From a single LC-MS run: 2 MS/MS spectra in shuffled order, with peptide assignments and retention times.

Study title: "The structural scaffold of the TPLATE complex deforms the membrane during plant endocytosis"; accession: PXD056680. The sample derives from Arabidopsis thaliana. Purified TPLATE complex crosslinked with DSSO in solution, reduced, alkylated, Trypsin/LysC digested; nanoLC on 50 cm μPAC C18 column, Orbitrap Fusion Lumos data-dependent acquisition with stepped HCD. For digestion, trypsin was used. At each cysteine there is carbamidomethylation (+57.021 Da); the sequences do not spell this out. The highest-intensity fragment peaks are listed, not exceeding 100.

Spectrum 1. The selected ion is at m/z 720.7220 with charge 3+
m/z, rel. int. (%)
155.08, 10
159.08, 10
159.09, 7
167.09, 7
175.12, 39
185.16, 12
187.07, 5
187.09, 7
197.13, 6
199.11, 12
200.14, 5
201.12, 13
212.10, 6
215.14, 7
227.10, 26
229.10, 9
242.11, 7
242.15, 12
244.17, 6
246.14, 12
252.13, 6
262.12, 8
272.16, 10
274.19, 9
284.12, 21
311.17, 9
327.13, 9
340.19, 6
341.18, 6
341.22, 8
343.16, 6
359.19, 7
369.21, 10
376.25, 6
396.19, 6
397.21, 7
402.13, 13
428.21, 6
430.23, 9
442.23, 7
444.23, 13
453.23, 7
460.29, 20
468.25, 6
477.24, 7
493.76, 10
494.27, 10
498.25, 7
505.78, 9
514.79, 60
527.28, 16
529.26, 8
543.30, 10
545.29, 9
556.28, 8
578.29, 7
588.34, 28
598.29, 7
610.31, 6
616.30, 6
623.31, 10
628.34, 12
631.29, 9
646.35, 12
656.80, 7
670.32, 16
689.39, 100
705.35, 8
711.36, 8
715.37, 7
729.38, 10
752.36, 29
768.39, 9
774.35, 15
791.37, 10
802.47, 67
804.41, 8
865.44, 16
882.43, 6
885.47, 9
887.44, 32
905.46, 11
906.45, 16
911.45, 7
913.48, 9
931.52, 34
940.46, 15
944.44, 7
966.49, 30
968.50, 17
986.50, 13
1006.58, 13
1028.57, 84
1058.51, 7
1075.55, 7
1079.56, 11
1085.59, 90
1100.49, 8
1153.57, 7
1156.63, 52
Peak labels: int GP (155.08), b2 (159.08), y1 (175.12), int IT-H2O (197.13), int PE-CO (199.11), int IS (201.12), int IT (215.14), int PE (227.10), a3 (244.17), b3 (272.16), y2 (274.19), int GPE (284.12), int PEI (340.19), b4-H2O (341.18), b4 (359.19), int GPEI (397.21), b5-H2O (428.21), int ITQS (430.23), y4 (460.29), y9-H2O 2+ (505.78), y9 2+ (514.79), b6-H2O (527.28), y10 2+ (543.30), b6 (545.29), y5 (588.34), y6 (689.39), b8-H2O (729.38), y7 (802.47), b9 (804.41), b10-H2O (887.44), b10 (905.46), y8 (931.52), b11-H2O (986.50), y9 (1028.57), b12 (1075.55), y10 (1085.59), y11 (1156.63)
Sequence: TGISSVTTGTVAGPEITQSVVR
P(correct): 99%
RT: 96.8 min

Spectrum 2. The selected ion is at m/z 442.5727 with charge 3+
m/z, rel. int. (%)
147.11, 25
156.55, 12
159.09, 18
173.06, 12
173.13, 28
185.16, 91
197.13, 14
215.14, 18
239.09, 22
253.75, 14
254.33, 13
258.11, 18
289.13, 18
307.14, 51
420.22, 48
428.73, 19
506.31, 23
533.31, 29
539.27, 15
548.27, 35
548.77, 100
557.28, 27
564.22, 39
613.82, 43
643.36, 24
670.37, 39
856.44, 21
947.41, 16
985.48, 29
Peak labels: y1 (147.11), Imm-W (159.09), a2 (185.16), int QE (258.11), y2-H2O (289.13), y2 (307.14), y3 (420.22), y6 2+ (428.73), y4 (533.31), y8-H2O 2+ (548.27), y8-NH3 2+ (548.77), y8 2+ (557.28), y9 2+ (613.82), y5 (670.37), y6 (856.44), y7 (985.48)
Sequence: VLQEWHILCK
P(correct): 99%
RT: 73.5 min